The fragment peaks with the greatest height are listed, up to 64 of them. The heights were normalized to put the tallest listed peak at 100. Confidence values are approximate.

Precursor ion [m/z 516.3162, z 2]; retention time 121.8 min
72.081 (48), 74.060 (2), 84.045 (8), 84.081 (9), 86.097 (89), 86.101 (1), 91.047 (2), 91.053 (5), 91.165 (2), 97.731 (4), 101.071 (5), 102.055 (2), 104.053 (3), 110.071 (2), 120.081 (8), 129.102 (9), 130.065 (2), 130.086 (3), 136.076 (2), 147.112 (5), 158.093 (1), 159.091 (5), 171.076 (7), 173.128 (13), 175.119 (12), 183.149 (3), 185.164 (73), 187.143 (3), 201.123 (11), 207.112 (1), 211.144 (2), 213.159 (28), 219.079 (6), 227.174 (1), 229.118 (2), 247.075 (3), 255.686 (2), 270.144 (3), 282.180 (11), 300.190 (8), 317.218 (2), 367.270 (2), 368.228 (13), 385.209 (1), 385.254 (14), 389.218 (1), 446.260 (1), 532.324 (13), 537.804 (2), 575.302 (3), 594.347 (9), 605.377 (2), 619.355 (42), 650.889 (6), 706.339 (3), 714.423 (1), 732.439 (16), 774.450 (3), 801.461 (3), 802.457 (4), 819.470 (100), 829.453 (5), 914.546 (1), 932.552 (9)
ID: VLSLSFPIR (prob. 0.99)
Molecular formula: C49H82N12O12
Calculated mass: 1030.6175 Da
Share of listed intensity explained: 78%
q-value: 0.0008
Source protein: Glutamate dehydrogenase 1, mitochondrial (Glud1, P26443)
Residues: 115-123
Protein's organism: Mus musculus
Termini: one end was not made by the enzyme
Residues the ladder does not order: P7-I8
Identified fragments:
y1	175.119
y3	385.254
y4	532.324
y5	619.355
y6	732.439
y7	819.470
y8	932.552
b2	213.159
b3	300.190
y1-NH3	158.093
y3-NH3	368.228
y6-H2O	714.423
y7-H2O	801.461
y8-H2O	914.546
b3-H2O	282.180
a2	185.164
internal-LS-CO	173.128
internal-PI-CO	183.149
internal-LS	201.123
internal-PI	211.144
imm. V	72.081
imm. L/I	86.097
imm. F	120.081

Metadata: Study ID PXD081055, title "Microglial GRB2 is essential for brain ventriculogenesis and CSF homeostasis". The analysed material came from Mus musculus. Conditions of this sample: material: whole brain; genotype: microglia-specific Grb2 knockout (Cx3cr1-Cre Grb2 fl/fl); health: hydrocephalus. The enzyme used for digestion was trypsin. Fragment spectra were generated by HCD and measured on Q Exactive Plus.